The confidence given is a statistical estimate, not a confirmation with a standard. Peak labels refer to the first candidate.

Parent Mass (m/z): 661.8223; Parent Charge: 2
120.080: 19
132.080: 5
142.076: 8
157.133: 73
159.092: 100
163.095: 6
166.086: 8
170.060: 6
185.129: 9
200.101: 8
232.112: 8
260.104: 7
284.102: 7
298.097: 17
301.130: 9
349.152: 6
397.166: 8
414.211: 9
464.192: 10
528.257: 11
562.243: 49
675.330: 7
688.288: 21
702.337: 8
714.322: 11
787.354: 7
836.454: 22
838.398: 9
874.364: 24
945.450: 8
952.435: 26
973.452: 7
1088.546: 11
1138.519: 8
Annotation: immonium F 120.080 | a(2) 157.133 | immonium W 159.092 | y(1) 166.086 | b(2) 185.129 | int. C(cam)V-CO 232.112 | int. C(cam)V 260.104 | int. HC(cam) 298.097 | int. WN 301.130 | int. HC(cam)V 397.166 | int. IWN 414.211 | int. WNY 464.192 | int. NYIH 528.257 | y(4) 562.243 | y(5) 675.330 | y(6) 838.398 | y(7) 952.435 | y(8) 1138.519
Call: AIWNYIHC(cam)VF, 99%
Chemical formula: C64H87N15O14S
Protein match: Sestrin-2 (SESN2, P58004)
Residues: 392-401
Protein's organism: Homo sapiens
Neutral mass: 1321.630 Da

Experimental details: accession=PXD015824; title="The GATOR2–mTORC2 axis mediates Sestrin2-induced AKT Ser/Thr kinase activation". The sample was sourced from Homo sapiens. The sample: strain: HepG2; material: cell lysate; extract: anti-Flag pull-down; time: 24 h after adenovirus. Cleaved with trypsin. Acquisition details: instrument Orbitrap Fusion, fragmentation HCD.